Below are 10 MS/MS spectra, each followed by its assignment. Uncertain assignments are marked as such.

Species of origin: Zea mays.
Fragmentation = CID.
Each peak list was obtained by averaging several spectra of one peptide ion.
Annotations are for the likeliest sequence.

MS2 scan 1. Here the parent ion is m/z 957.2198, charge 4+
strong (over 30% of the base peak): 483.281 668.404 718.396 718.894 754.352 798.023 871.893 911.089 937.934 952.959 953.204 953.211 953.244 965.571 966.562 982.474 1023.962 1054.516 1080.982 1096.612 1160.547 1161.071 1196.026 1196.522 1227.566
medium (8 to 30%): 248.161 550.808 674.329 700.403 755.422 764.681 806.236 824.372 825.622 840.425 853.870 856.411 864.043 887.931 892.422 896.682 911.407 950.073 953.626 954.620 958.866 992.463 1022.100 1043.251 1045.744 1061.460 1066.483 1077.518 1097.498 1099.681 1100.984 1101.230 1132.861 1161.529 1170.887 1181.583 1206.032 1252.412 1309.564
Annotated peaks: y2 248.16, y9 2+ 483.28, y6 668.40, y13 2+ 718.40, y13 2+ isotope 718.89, precursor-NH3 4+ 952.96, precursor-NH3 4+ isotope 953.20, precursor-NH3 4+ isotope 953.21, y9 965.57, y9 isotope 966.56, b20 2+ 1080.98, y10 1096.61, b11 1181.58, b22 2+ 1196.03, b22 2+ isotope 1196.52
Putative peptide: KRPEEIGAGDQGHMFGYATDETPELMPLSHVLATK
Conf.: 0.90
Monoisotopic mass: 3824.8502 Da

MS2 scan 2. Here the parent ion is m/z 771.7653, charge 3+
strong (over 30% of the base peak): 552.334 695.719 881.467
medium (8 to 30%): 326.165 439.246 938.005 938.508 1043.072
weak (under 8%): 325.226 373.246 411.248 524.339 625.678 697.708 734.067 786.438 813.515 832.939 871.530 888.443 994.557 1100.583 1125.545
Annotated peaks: b3 326.17, y3 373.25, a4 411.25, b4 439.25, a5 524.34, b5 552.33, y19 3+ 695.72, y20 3+ 734.07, y7 786.44, y15 2+ 832.94, y16 2+ 881.47, y17 2+ 938.01, y17 2+ isotope 938.51, y18 2+ 994.56, y19 2+ 1043.07, y20 2+ 1100.58, y10 1125.55
Putative peptide: IDPLIPVDLVIDHSVQADVVR
Conf.: 0.90
Monoisotopic mass: 2312.2740 Da

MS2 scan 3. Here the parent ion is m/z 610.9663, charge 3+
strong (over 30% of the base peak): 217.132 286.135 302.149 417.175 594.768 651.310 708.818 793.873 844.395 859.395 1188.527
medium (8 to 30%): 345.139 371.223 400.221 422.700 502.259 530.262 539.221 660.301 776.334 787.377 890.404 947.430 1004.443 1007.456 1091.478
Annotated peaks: a2 217.13, internal GLD 286.14, b3 302.15, y2 345.14, internal MGLD 417.18, a5 502.26, b5 530.26, y4 539.22, y11 2+ 594.77, y12 2+ 651.31, y13 2+ 708.82, y15 2+ 793.87, y16 2+ 859.40, y7 890.40, y8 947.43, y9 1004.44, y10 1091.48, y11 1188.53
Putative peptide: IMGLDLPSGGHLTHGYY
Conf.: 0.99
Monoisotopic mass: 1829.8771 Da

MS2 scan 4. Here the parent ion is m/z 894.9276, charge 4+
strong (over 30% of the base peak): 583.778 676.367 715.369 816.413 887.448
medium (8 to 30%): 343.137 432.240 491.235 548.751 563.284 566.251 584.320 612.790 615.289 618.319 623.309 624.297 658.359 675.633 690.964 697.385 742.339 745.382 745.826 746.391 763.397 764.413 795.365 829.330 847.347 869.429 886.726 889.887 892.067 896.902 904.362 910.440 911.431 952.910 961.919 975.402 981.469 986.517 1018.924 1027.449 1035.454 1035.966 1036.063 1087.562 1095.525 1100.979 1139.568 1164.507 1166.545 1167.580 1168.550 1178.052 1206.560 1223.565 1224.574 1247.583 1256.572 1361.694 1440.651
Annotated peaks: y4 432.24, b10 2+ 491.24, b6 563.28, b12 2+ 583.78, y11-H2O 2+ 615.29, y5 618.32, y11 2+ 624.30, b7-H2O 658.36, b7 676.37, y6 715.37, b8-H2O 745.38, b8 763.40, y7 816.41, y8-H2O 869.43, y8 887.45, b9 910.44, b9 isotope 911.43, b20-H2O 2+ 952.91, b20 2+ 961.92, b10 981.47, y9 986.52, b21 2+ 1035.45, b21 2+ isotope 1035.97, y10 1087.56, b12 1166.55, b13 1223.57, b13 isotope 1224.57, y11 1247.58
Putative peptide: HTAPGVLSM[+15.9949]ANAGPNTN[+0.9840]GSQFFIC[+57.0215]TVATPWLDGK
Conf.: 0.80
Other candidates: HTAPGVLSM[+15.9949]ANAGPN[+0.9840]TNGSQFFIC[+57.0215]TVATPWLDGK (confidence 0.15); HTAPGVLSM[+15.9949]ANAGPNTNGSQ[+0.9840]FFIC[+57.0215]TVATPWLDGK (confidence 0.05)

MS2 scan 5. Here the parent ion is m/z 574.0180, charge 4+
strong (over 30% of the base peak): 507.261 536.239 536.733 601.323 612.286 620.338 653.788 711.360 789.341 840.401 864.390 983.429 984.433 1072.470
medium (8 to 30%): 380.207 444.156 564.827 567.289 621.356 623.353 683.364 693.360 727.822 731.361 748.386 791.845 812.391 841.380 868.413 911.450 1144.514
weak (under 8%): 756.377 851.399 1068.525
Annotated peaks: y8 2+ 536.73, b5 612.29, y10 2+ 653.79, a6 683.36, b6-H2O 693.36, b6 711.36, y6 789.34, y12 2+ 791.85, b7 840.40, y13 2+ 841.38, y8 1072.47
Putative peptide: HPFMVVEFYAPWC[+57.0215]GHC[+57.0215]KK
Conf.: 0.90
Monoisotopic mass: 2292.0431 Da

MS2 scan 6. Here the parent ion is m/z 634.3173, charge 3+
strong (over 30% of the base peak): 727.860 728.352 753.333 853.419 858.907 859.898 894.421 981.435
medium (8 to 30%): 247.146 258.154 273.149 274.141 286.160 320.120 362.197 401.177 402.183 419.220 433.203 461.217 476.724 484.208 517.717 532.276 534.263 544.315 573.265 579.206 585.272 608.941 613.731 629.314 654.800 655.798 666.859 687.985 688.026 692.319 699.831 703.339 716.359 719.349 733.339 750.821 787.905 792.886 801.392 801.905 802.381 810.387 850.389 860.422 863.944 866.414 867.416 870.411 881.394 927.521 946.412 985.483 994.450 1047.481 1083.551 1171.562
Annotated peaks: internal DFG 320.12, internal DFGL 433.20, y8-NH3 2+ 484.21, y4 544.32, y6 716.36, y13-NH3 2+ 719.35, y13 2+ 727.86, y13 2+ isotope 728.35, y14-NH3 2+ 792.89, y14 2+ 801.39, y14 2+ isotope 801.91, y15-NH3 2+ 850.39, y7 853.42, y15 2+ 858.91, y16 2+ 894.42, y9 1083.55
Putative peptide: LADFGLSNVMHDGHFLK
Conf.: 0.99
Monoisotopic mass: 1899.9302 Da

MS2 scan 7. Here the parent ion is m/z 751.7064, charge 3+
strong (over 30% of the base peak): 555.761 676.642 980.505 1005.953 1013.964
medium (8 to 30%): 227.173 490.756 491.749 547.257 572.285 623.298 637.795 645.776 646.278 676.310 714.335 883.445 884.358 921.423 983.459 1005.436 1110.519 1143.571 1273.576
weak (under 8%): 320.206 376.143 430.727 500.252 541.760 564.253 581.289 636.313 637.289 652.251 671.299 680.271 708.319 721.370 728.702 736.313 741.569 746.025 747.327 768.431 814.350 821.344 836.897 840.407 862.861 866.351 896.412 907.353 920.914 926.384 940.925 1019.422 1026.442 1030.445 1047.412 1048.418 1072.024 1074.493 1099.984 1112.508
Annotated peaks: b2 227.17, internal YPD 376.14, y9 2+ 490.76, b10-NH3 2+ 547.26, b10 2+ 555.76, y10 2+ 572.29, y11 2+ 636.31, b11 2+ 637.29, y12-NH3 2+ 671.30, y18 3+ 676.31, y18 3+ isotope 676.64, y13-H2O 2+ 714.34, b6 721.37, precursor-NH3 3+ 746.03, y7 768.43, y8 883.45, y17 2+ 920.91, y17 2+ isotope 921.42, y9 980.51, y18-NH3 2+ 1005.44, y18 2+ 1013.96, b10 1110.52, y10 1143.57, b11 1273.58
Putative peptide: IIWGNHSSSQYPDVNHATVK
Conf.: 0.90
Monoisotopic mass: 2252.0974 Da

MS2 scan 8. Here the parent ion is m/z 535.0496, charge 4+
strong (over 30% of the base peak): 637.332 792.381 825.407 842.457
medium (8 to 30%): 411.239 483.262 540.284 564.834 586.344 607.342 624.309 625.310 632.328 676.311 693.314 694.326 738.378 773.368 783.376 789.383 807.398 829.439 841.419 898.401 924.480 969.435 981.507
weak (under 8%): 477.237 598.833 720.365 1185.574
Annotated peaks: y3 411.24, y4 540.28, b5 586.34, b12-NH3 2+ 598.83, b12 2+ 607.34, y5 637.33, y6-H2O 720.37, y6 738.38, y7-H2O 807.40, y7 825.41, y8 924.48, y9 981.51, y11 1185.57
Putative peptide: KVTEKPVAVGFGVSTPEHVR
Conf.: 0.90
Monoisotopic mass: 2136.1691 Da

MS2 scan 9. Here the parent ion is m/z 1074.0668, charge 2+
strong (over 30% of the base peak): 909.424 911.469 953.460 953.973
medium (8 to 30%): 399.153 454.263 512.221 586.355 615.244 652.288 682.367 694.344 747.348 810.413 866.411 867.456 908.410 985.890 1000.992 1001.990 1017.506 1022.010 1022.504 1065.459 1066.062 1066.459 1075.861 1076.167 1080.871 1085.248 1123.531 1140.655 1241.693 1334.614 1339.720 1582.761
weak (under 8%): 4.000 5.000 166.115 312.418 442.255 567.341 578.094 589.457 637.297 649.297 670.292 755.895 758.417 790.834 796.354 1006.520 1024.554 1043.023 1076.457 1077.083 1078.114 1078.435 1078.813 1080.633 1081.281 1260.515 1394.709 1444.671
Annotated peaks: b4 454.26, internal PDLDA 512.22, b5 567.34, b6 682.37, b8 810.41, y9 909.42, b9 911.47, y19 2+ 953.46, y19 2+ isotope 953.97, b20 2+ 1000.99, b10-H2O 1006.52, y20 2+ 1017.51, y10 1022.50, b10 1024.55, y11 1123.53, b13 1339.72, y14 1394.71
Putative peptide: IKPDLDAGTITITDTGVGMTK
Conf.: 0.99
Monoisotopic mass: 2146.1191 Da

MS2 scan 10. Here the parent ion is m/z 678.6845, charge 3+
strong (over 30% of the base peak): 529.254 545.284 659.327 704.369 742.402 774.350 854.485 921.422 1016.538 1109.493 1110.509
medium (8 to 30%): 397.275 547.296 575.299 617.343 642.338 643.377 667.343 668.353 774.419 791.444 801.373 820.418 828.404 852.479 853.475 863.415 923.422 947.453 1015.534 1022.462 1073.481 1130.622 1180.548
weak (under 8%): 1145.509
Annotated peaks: b4 397.28, y5 545.28, y6 659.33, y7 774.35, b9 854.49, y8 921.42, y9 1022.46, y10 1109.49, y10 isotope 1110.51
Putative peptide: LALVTGGEIASTFDNPDSVK
Conf.: 0.90
Monoisotopic mass: 2033.0317 Da